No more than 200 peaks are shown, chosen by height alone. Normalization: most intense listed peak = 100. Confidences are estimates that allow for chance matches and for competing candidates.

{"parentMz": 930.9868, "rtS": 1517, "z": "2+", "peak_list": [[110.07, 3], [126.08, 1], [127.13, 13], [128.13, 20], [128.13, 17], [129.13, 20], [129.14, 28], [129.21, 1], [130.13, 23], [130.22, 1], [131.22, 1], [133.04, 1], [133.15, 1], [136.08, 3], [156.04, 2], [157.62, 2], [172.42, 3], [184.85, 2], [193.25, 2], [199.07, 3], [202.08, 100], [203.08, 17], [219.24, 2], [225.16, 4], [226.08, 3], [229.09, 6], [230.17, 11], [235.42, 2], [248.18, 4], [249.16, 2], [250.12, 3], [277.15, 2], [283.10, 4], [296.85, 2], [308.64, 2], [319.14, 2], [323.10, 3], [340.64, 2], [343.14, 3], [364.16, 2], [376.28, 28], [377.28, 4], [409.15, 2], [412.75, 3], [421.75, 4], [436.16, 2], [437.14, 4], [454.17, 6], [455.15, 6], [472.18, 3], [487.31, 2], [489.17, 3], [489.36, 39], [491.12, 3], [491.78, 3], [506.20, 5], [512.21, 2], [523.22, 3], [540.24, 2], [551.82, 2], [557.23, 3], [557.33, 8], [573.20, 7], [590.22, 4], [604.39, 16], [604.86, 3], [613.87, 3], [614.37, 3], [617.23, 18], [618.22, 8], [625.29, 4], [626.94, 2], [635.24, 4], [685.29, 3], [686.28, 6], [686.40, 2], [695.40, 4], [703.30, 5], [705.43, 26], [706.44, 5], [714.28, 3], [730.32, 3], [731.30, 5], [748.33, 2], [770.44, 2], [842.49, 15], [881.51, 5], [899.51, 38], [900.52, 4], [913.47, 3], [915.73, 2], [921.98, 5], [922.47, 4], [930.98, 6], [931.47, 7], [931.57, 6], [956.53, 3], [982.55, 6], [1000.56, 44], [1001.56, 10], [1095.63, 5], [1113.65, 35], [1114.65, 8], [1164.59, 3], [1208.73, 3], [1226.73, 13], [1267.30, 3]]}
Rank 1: ENGGNYLLTGHTDIK(tmt) - high, 99%
Elemental formula: C78[13C]4H130N21[15N]O27
Monoisotopic mass: 1859.9580 Da
Precursor error: +0.5 ppm
Cleavages seen: 10 of 14
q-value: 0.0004
Precursor neutral mass: 1859.959 Da
Order not fixed by the main ion series: E1-N5
Marked peaks: 110.07 [imm H] | 127.13 [reporter] | 128.13 [reporter] | 128.13 [reporter] | 129.13 [reporter] | 129.14 [reporter] | 130.13 [reporter] | 136.08 [imm Y] | 226.08 [b2-H2O] | 229.09 [internal NGG] | 230.17 [whole tag] | 249.16 [internal YL-CO] | 277.15 [internal YL] | 283.10 [b3-H2O] | 343.14 [internal NGGN] | 376.28 [y1] | 377.28 [y1 isotope] | 454.17 [b5-H2O] | 455.15 [b5-NH3] | 472.18 [b5] | 489.36 [y2] | 491.78 [y7-H2O++] | 557.33 [y8++] | 604.39 [y3] | 604.86 [y9-H2O++] | 613.87 [y9++] | 614.37 [y9++ isotope] | 617.23 [b6-H2O] | 618.22 [b6-NH3] | 635.24 [b6] | 686.40 [y10-H2O++] | 695.40 [y10++] | 705.43 [y4] | 706.44 [y4 isotope] | 730.32 [b7-H2O] | 731.30 [b7-NH3] | 748.33 [b7] | 842.49 [y5] | 881.51 [y6-H2O] | 899.51 [y6] | 900.52 [y6 isotope] | 921.98 [precursor-H2O++] | 922.47 [precursor-H2O++ isotope] | 930.98 [precursor++] | 982.55 [y7-H2O] | 1000.56 [y7] | 1001.56 [y7 isotope] | 1095.63 [y8-H2O] | 1113.65 [y8] | 1114.65 [y8 isotope] | 1208.73 [y9-H2O] | 1226.73 [y9]

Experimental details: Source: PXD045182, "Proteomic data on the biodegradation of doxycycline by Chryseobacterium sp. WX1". Biological source: Chryseobacterium sp. P567. Cells lysed in 8 M urea/1% SDS with sonication, BCA quantified, reduced, alkylated, digested; peptides TMT-labelled, pooled, fractionated by high-pH C18 UPLC; fractions analysed on Orbitrap Exploris 480. Sample conditions: strain: WX1; material: cells; time: 24 h; medium: doxycycline degradation medium. For digestion, trypsin was used. Measured on Orbitrap Exploris 480 (HCD).